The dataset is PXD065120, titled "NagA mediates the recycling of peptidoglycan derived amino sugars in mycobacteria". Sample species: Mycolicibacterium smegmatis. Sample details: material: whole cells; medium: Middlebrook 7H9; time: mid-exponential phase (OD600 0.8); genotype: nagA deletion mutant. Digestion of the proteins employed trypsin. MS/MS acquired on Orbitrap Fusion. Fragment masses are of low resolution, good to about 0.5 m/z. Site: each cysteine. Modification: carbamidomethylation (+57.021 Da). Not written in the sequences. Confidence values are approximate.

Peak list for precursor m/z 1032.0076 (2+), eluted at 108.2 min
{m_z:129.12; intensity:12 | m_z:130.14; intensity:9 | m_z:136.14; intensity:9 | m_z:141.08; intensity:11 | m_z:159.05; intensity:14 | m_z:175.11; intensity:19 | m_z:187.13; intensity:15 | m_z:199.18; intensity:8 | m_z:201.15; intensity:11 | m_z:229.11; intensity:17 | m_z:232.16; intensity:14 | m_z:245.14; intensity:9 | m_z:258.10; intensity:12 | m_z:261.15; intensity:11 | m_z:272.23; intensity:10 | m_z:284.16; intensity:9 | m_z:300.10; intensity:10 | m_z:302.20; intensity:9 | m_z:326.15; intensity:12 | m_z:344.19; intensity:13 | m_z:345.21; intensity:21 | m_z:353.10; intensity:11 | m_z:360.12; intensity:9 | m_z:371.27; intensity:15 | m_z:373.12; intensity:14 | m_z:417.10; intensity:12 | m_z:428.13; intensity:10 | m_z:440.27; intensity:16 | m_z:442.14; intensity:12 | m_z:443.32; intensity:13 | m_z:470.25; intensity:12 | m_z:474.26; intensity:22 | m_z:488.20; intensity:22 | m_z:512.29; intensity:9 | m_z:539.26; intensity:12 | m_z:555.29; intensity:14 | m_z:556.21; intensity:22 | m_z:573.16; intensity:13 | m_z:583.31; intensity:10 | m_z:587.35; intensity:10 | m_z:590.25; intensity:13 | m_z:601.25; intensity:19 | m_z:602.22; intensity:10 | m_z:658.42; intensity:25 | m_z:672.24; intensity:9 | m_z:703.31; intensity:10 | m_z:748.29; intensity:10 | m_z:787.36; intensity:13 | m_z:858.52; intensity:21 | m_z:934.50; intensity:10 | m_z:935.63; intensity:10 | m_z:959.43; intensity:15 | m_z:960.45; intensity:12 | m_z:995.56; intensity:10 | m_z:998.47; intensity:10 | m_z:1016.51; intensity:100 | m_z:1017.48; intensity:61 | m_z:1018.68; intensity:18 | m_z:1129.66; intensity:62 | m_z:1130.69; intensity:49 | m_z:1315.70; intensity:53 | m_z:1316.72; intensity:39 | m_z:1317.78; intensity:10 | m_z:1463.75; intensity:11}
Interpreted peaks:
| m/z | ion |
|---|---|
| 175.11 | y1 +R |
| 232.16 | y2 +G |
| 345.21 | y3 +L |
| 474.26 | y4 +E |
| 587.35 | y5 +I |
| 658.42 | y6 +A |
| 787.36 | y7 +E |
| 858.52 | y8 +A |
| 959.43 | y9 +T |
| 1016.51 | y10 +G |
| 1129.66 | y11 +L |
| 1315.70 | y12 +W |
| 129.12 | b2 +AG |
| 258.10 | b3 +E |
| 373.12 | b4 +D |
| 488.20 | b5 +D |
| 601.25 | b6 +L |
| 748.29 | b7 +F |
| 934.50 | b8 +W |
| 583.31 | b6-H2O |
| 573.16 | a6 |
| 159.05 | imm W |
| 602.22 | b6 isotope |
| 1017.48 | y10 isotope |
| 1130.69 | y11 isotope |
| 1316.72 | y12 isotope |
Hits:
#1 AGEDDLFWLGTAEAIELGR (almost certain, 99%)
PTMs: none; Chemical formula: C92H139N23O31; Theoretical neutral mass: 2062.0007 Da; Intensity explained: 60%; Backbone bonds with an ion: 17 of 18; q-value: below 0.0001; Source protein: Bifunctional F420 biosynthesis protein FbiB (fbiB, A0QTG1); Position in protein: 238-256; Precursor neutral mass: 2062.001 Da; Order taken from the database: A1-G2